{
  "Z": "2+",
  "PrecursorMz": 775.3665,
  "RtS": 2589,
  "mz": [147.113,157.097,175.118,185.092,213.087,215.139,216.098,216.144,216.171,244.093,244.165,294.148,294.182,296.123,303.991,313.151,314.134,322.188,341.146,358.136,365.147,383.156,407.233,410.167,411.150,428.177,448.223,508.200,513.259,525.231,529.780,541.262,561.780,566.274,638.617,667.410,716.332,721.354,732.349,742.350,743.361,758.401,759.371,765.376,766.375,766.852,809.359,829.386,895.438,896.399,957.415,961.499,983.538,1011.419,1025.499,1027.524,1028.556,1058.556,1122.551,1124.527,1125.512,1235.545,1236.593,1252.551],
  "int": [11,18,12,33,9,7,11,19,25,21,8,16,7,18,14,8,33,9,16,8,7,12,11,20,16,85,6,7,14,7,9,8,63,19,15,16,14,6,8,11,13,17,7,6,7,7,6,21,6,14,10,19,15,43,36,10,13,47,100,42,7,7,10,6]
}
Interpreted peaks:
y1 +K: 147.113
y2 +M(ox): 294.148
y3 +I: 407.233
y6 +GYD: 742.350
y9 +PVS: 1025.499
y10 +P: 1122.551
y10(2+): 561.780
y11 +N: 1236.593
b2 +SP: 185.092
b3 +E: 314.134
b4 +N: 428.177
b5 +P: 525.231
b7 +PV: 721.354
y7-CH4SO: 765.376
y9-CH4SO: 961.499
y10-CH4SO: 1058.556
y10-CH4SO(2+): 529.780
b3-H2O: 296.123
b4-H2O: 410.167
b4-NH3: 411.150
b5-NH3: 508.200
a2: 157.097
precursor-CH4SO(2+): 743.361
precursor-NH3(2+): 766.852
internal-EN-CO: 216.098
internal-EN: 244.093
internal-PPV: 294.182
internal-PEN: 341.146
Top hit: SPENPPVSGYDIM(ox)K (very high, 99%)
Modifications: oxidation on M13
Chemical formula: C67H104N16O24S
Calculated mass: 1548.7130 Da
Explained intensity: 58%
Bond coverage: 9 of 13
Observed mass: 1548.718 Da
Residues the ladder does not order: S1-P2, P6-V7, G9-D11

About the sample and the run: The sample material stems from Bos taurus. The sample: material: testes parenchyma. Digestion of the proteins employed trypsin. Mass spectrometer: Q Exactive. Fragmentation method: HCD.